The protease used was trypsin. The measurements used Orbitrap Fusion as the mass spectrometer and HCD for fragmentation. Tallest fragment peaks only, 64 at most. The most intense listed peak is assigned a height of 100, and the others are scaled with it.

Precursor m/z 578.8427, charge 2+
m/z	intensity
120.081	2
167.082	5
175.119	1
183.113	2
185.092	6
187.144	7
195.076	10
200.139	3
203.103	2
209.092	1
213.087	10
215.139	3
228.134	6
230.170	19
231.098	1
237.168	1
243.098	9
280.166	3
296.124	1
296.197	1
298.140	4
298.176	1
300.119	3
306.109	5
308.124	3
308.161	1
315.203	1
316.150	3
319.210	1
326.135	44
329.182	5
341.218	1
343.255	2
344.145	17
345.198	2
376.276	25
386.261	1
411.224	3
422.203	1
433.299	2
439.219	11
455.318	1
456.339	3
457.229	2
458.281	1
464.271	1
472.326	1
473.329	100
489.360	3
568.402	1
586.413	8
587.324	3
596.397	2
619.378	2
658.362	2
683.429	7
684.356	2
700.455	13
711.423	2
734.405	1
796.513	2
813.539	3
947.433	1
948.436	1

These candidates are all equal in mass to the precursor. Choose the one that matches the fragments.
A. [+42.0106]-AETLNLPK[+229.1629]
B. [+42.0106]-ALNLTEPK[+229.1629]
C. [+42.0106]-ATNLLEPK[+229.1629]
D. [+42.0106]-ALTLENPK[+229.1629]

The peptide is [+42.0106]-AETLNLPK[+229.1629] (A). Matched ions (b and y): 9 for A, 3 for B, 3 for C and 3 for D.

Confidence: 0.99
Marked peaks: int TL-28 187.144, int LN-28 200.139, int ET-28 203.103, int ET-18 213.087, int TL 215.139, int LN 228.134, cleaved tag 230.170, int ET 231.098, b(2) 243.098, a(3) 316.150, b(3)-18 326.135, int TLN 329.182, int LNL 341.218, b(3) 344.145, y(1) 376.276, b(4)-18 439.219, y(2)-18 455.318, b(4) 457.229, y(2) 473.329, y(3)-18 568.402, y(3) 586.413, y(4)-17 683.429, b(6) 684.356, y(4) 700.455, y(5)-17 796.513, y(5) 813.539